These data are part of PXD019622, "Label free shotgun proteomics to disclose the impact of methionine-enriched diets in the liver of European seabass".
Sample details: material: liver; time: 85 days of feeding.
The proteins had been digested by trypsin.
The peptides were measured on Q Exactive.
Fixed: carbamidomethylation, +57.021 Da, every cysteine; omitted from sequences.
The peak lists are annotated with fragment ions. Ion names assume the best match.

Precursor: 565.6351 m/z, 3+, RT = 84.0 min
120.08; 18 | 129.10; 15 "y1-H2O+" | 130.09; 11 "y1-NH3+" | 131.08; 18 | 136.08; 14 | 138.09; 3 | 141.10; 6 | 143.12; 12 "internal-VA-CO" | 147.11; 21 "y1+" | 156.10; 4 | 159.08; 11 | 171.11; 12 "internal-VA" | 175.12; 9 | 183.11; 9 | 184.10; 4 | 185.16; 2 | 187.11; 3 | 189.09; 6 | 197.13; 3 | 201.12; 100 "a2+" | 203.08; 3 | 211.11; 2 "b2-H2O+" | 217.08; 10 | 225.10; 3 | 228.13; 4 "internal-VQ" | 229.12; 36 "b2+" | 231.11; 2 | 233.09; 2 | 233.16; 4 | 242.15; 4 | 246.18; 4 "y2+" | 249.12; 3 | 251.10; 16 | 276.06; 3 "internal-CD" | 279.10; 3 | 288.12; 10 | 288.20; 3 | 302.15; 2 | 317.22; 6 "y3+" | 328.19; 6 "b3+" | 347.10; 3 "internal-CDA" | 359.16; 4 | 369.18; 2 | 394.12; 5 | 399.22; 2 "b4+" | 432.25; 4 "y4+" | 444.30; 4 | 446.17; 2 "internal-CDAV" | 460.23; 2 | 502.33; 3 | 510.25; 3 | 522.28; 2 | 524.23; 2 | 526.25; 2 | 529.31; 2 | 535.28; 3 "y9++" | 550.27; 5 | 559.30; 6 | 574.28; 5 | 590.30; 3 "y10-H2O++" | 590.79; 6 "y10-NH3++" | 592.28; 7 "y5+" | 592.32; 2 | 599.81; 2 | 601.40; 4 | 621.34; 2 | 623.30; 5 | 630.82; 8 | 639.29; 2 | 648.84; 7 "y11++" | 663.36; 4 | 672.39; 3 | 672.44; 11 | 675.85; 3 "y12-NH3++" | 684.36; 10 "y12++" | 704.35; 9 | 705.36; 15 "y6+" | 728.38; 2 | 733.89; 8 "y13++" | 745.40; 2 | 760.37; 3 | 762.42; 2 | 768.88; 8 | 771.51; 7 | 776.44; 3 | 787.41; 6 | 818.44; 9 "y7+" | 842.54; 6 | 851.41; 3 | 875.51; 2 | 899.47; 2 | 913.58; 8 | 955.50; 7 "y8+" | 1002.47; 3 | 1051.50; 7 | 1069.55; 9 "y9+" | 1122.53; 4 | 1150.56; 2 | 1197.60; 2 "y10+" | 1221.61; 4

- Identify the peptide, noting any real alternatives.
  DLVAVQNHIICDAVK [0.99]

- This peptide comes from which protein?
  Complement C3 (LOC127354389, A0A8C4HN87), residues 1075 to 1089.

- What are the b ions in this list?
  b2, b3 and b4.

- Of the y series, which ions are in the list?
  y1, y2, y3, y4, y5, y6, y7, y8, y9, y10, y11, y12 and y13.

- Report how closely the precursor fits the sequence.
  Error in ppm: +0.8 (calculated m/z 565.6347).